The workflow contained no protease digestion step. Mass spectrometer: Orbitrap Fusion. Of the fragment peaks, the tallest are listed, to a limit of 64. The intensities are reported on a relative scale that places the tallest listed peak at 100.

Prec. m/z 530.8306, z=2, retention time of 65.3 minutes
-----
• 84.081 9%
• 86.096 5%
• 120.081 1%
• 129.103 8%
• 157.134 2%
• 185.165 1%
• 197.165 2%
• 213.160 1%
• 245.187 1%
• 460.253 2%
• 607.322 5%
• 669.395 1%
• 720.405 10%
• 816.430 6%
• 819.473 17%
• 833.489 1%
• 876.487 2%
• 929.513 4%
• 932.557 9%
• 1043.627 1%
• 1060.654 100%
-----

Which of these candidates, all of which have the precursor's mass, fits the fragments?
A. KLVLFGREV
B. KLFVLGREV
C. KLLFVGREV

A = KLVLFGREV.

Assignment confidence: 0.99
Peak identities:
imm. K-NH3 84.081
imm. L/I 86.096
imm. F 120.081
y4 460.253
y5 607.322
y6 720.405
y7 819.473
y8 932.557
prec 1060.654
Another precursor seems to contribute: ALNKEIM[+15.9949]IL (2+), giving y2 245.187, b6 669.395, b7 816.430, y7 876.487, b8 929.513